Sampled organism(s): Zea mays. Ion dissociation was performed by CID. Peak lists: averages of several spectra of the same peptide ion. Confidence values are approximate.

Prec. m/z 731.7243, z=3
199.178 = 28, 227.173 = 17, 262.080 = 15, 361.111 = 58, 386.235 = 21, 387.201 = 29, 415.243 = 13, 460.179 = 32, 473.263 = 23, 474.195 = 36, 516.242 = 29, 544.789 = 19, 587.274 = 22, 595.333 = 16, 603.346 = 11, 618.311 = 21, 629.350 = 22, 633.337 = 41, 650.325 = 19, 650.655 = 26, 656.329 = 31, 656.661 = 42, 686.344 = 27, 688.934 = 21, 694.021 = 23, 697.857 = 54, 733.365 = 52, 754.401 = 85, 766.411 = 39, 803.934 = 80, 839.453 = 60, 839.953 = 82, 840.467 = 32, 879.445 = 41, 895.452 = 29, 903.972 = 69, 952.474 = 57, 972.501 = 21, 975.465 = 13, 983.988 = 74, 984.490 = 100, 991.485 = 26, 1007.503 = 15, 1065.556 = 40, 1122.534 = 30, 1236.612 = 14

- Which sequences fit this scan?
  1. LLC(cam)EAVLESIIGEHGVSPAAK [near certain]

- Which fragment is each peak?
  984.490 is y(19)++ isotope, 754.401 is y(15)++, 839.953 is y(17)++ isotope, 803.934 is y(16)++, 983.988 is y(19)++, 903.972 is y(18)++, 839.453 is y(17)++, 361.111 is internal C(cam)EA, 952.474 is y(10)+, 697.857 is y(14)++, 656.661 is y(19)+++ isotope, 633.337 is y(13)++, 1065.556 is y(11)+, 766.411 is y(8)+, 474.195 is internal LC(cam)EA, 460.179 is internal C(cam)EAV, 840.467 is y(17)++ 2nd isotope, 656.329 is y(19)+++, 516.242 is b(4)+, 387.201 is b(3)+, 895.452 is y(9)+, 199.178 is a(2)+, 686.344 is b(6)+, 473.263 is y(5)+, 694.021 is y(20)+++, 629.350 is y(7)+, 587.274 is b(5)+, 386.235 is y(4)+, 227.173 is b(2)+, 975.465 is y(19)-NH3++